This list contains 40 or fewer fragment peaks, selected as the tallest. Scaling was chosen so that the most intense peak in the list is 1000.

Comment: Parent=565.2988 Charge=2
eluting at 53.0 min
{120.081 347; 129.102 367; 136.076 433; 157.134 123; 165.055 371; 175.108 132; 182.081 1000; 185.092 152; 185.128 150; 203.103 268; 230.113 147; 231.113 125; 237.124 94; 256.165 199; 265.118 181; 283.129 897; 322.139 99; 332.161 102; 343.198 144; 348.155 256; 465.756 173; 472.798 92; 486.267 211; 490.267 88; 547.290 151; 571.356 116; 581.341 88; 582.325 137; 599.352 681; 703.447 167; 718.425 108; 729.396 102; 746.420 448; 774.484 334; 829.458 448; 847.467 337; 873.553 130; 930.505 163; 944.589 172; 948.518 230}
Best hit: KQTQIFTTY (very strong)
Error: +1.3 ppm
Cleavages seen: 5 of 8
Order taken from the database: K1-Q4
Explained peaks:
y1: 182.081
y2: 283.129
b4: 486.267
b5: 599.352
b6: 746.420
b7: 847.467
b8: 948.518
y2-H2O: 265.118
b5-H2O: 581.341
b5-NH3: 582.325
b6-NH3: 729.396
b7-H2O: 829.458
b8-H2O: 930.505
b8-H2O^2: 465.756
a5: 571.356
a6: 718.425
int. TT-CO: 175.108
int. TT-H2O: 185.092
int. TT: 203.103
int. QT: 230.113
int. TQI: 343.198
int. TQIF: 490.267
F immonium: 120.081
Y immonium: 136.076
Looks chimeric with: ALAVASSLLRK [z=2] - b2 185.128, b3 256.165, y6 703.447, y7 774.484, y8 873.553, y9 944.589

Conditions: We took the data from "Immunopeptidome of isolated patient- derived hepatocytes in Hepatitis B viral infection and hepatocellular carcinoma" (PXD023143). This sample is of Homo sapiens origin. The sample: extract: HLA-I bound peptides (immunoprecipitation). Sample preparation did not include digestion with a protease. Instrument and fragmentation method: Orbitrap Fusion Lumos, HCD.